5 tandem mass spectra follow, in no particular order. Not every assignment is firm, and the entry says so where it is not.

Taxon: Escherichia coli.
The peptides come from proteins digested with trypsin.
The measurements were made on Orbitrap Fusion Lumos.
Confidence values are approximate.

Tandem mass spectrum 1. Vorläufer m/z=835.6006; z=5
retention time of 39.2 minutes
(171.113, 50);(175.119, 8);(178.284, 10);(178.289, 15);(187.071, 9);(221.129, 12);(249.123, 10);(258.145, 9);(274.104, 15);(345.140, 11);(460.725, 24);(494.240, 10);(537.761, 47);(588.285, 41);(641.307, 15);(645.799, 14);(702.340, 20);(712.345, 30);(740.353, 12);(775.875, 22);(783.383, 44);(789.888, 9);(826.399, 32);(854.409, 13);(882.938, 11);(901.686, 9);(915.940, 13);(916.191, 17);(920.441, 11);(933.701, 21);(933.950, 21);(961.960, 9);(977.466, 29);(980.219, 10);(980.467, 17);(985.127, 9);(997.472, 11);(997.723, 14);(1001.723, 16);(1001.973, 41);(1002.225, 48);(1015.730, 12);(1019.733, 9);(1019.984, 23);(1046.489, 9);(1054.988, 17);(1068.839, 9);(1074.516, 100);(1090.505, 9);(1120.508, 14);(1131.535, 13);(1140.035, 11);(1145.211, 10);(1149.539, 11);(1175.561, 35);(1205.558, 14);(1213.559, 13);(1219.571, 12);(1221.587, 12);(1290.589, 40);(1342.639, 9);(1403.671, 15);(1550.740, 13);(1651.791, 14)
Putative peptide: VASGEAGGITQHIGAYHVETENGMITFLDTPGHAAFTSMR (probable)
Monoisotopic mass: 4172.9684 Da
Explained intensity: 62%
Cleavages seen: 19 of 39
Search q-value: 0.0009
Measured neutral mass: 4172.967 Da
Assigned peaks:
1074.516  y10
171.113  b2
537.761  y10++
783.383  y7
588.285  y11++
1290.589  y12
1175.561  y11
826.399  y15++
712.345  y6
977.466  y9
460.725  y8++
775.875  y14++
702.340  y13++
274.104  internal-SGE
1403.671  y13
641.307  y5
1651.791  y15
645.799  y12++
1205.558  b24++
1213.559  y22++
1131.535  b23-NH3++
1550.740  y14
221.129  internal-TF-CO
920.441  y8
882.938  y16++
345.140  internal-TEN
1140.035  b23++
494.240  y4
249.123  internal-TF
258.145  b3
187.071  internal-GE
985.127  y27+++
175.119  y1

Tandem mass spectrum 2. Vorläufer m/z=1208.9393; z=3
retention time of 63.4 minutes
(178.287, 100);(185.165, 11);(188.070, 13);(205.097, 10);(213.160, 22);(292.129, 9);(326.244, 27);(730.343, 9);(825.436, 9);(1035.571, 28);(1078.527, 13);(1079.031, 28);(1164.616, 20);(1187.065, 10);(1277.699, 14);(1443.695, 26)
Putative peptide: VILVNSNPATIMTDPEMADATYIEPIHWEVVR (possible)
Measured neutral mass: 3623.796 Da
Assigned peaks:
1035.571  y8
1079.031  y18++ M+1
326.244  b3
213.160  b2
1164.616  y9
1277.699  y10
1078.527  y18++
185.165  a2
825.436  y6

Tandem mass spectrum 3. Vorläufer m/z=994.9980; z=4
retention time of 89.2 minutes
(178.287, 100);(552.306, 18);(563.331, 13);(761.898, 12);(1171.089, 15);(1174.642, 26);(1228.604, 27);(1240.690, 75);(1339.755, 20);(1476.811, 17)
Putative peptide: AIQLHPLVC[Carbamidomethyl]AAYNADFDGDQMAVHVPLTLEAQLEAR (possible)
Measured neutral mass: 3975.963 Da
Assigned peaks:
1240.690  y11
1174.642  b11
1339.755  y12
552.306  b10++
1476.811  y13
563.331  b5
761.898  b14++

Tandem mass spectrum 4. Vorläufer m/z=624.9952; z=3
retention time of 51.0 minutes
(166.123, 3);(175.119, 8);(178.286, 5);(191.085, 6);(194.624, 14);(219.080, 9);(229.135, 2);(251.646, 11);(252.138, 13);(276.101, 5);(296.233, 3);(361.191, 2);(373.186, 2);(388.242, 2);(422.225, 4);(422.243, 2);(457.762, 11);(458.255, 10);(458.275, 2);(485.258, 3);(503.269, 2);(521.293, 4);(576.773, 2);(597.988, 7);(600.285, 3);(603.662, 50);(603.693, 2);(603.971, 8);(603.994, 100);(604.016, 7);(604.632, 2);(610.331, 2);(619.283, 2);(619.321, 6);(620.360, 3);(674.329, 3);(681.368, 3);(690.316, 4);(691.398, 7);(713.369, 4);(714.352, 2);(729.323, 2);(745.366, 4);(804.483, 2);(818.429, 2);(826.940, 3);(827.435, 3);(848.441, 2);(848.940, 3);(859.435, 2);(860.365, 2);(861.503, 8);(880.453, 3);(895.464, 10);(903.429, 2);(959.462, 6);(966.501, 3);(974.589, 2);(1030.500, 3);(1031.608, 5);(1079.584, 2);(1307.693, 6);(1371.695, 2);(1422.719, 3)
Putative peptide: RM[Oxidation]LQEAVDALLDNGRR (probable)
Monoisotopic mass: 1871.9636 Da
Explained intensity: 62%
Cleavages seen: 7 of 15
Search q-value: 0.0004
Measured neutral mass: 1871.964 Da
Assigned peaks:
603.994  parent-CH4SO+++ M+1
603.662  parent-CH4SO+++
194.624  y3++
251.646  y4++
457.762  y8++
895.464  b8-CH4SO
175.119  y1
1307.693  b12-CH4SO
959.462  b8
619.321  parent-NH3+++
745.366  b6
713.369  y6-NH3
600.285  y5-NH3
674.329  b5
1030.500  b9
966.501  b9-CH4SO
485.258  y4-NH3
681.368  b6-CH4SO
1371.695  b12
610.331  b5-CH4SO
1079.584  b10-CH4SO
373.186  b6++
422.243  y7++
388.242  y3

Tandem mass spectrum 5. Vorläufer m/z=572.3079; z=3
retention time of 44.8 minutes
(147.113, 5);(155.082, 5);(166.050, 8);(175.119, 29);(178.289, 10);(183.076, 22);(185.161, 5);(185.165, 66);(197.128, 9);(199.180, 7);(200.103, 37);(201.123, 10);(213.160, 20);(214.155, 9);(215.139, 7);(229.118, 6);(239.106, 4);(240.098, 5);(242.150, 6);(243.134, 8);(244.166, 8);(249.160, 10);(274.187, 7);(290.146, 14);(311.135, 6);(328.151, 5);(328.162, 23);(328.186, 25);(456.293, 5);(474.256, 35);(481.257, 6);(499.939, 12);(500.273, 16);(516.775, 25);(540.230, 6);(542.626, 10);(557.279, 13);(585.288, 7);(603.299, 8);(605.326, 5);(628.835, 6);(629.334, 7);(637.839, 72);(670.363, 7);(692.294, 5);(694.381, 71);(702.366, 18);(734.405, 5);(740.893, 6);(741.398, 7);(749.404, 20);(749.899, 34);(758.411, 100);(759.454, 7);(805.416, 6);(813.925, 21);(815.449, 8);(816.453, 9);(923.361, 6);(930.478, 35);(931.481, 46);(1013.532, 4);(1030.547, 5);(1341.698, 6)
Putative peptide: AQQIELASSVIREDR (confident)
Monoisotopic mass: 1713.9010 Da
Explained intensity: 62%
Cleavages seen: 7 of 14
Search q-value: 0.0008
Measured neutral mass: 1713.902 Da
Assigned peaks:
758.411  y13++
637.839  y11++
694.381  y12++
185.165  internal-VI-CO
200.103  b2
749.899  y13-NH3++
175.119  y1
516.775  y9++
328.162  b3
183.076  b2-NH3
813.925  y14-NH3++
749.404  y13-H2O++
213.160  internal-VI
290.146  y2
557.279  y4-H2O
214.155  internal-QI-CO
243.134  internal-IE
215.139  internal-IE-CO
670.363  y5-H2O
629.334  y11-H2O++ M+1
481.257  y8++
242.150  internal-QI
311.135  b3-NH3
628.835  y11-H2O++
456.293  internal-SVIR